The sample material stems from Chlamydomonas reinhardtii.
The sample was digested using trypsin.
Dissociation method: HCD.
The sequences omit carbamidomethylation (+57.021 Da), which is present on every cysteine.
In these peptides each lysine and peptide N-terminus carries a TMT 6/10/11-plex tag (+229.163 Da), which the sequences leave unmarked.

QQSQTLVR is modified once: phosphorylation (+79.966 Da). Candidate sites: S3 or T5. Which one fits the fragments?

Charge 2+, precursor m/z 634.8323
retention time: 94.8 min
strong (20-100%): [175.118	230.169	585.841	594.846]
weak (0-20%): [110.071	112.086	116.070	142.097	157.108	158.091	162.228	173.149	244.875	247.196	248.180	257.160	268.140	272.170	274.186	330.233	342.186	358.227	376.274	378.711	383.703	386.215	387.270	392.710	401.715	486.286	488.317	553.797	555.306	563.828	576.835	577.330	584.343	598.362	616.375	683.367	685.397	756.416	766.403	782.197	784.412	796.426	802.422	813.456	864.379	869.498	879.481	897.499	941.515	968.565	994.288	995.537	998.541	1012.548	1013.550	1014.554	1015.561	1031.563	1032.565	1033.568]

Modification at S3 explains y4 at 488.317 and y5 at 616.375; modification at T5 does not. Site assignment: S3 (QQS(ph)QTLVR).

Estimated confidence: 99%
Fragment assignments:
175.12	y1
274.19	y2
387.27	y3
488.32	y4
616.38	y5
358.23	b1
486.29	b2
157.11	y1-H2O
158.09	y1-NH3
257.16	y2-NH3
598.36	y5-H2O
685.40	y6-H3PO4
813.46	y7-H3PO4
555.31	b3-H3PO4
683.37	b4-H3PO4
784.41	b5-H3PO4
864.38	b5-H2O
897.50	b6-H3PO4
330.23	a1
585.84	prec-H3PO4++
112.09	imm R-NH3
230.17	cleaved tag